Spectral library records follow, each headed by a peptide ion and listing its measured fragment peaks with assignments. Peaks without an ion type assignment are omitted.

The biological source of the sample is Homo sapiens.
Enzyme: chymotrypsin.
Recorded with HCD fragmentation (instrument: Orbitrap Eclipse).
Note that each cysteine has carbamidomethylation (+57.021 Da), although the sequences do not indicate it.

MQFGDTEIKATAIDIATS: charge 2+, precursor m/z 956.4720
189.086 ... 9 (y2-H2O)
207.097 ... 25 (y2)
232.112 ... 8 (a2)
243.079 ... 28 (b2-NH3)
260.106 ... 100 (b2)
300.156 ... 22 (AID internal)
320.122 ... 7 (FGD internal)
401.202 ... 13 (TAID internal)
407.175 ... 18 (b3)
448.180 ... 6 (QFGD internal)
761.366 ... 18 (b14++)
809.316 ... 12 (b7)
844.432 ... 6 (y9-H2O)
922.401 ... 20 (b8)
1103.515 ... 6 (b10-H2O)
1121.535 ... 15 (b10)
1275.608 ... 8 (b12-H2O)
1293.619 ... 14 (b12)
1521.720 ... 33 (b14)
Est. probability: 99%

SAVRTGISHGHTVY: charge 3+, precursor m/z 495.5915
131.082 ... 11 (a2)
136.076 ... 24 (immonium Y)
159.077 ... 8 (b2)
167.093 ... 6 (HG-CO internal)
173.129 ... 8 (IS-CO internal)
182.081 ... 34 (y1)
195.088 ... 7 (HG internal)
201.124 ... 4 (IS internal)
278.125 ... 8 (GHT-H2O internal)
281.150 ... 6 (y2)
296.137 ... 4 (GHT internal)
414.243 ... 4 (b4)
455.250 ... 4 (b9++)
483.761 ... 13 (b10++)
543.284 ... 5 (b11-H2O++)
552.290 ... 61 (b11++)
572.313 ... 25 (b6)
593.808 ... 100 (b12-H2O++)
602.814 ... 25 (b12++)
643.342 ... 6 (b13-H2O++)
652.348 ... 6 (b13++)
657.405 ... 11 (a7)
685.400 ... 18 (b7)
744.437 ... 5 (a8)
754.422 ... 4 (b8-H2O)
772.431 ... 15 (b8)
881.494 ... 8 (a9)
909.489 ... 19 (b9)
938.517 ... 5 (a10)
966.510 ... 39 (b10)
Est. probability: 99%

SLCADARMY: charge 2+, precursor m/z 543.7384
133.043 ... 28 (immonium C(cam))
136.075 ... 13 (immonium Y)
173.128 ... 100 (a2)
182.081 ... 15 (y1)
201.123 ... 23 (b2)
347.101 ... 5 (CAD internal)
361.155 ... 4 (b3)
434.677 ... 8 (y7-H2O++)
443.682 ... 9 (y7++)
469.224 ... 6 (y3)
540.260 ... 56 (y4)
655.287 ... 45 (y5)
726.324 ... 45 (y6)
886.353 ... 98 (y7)
Est. probability: 99%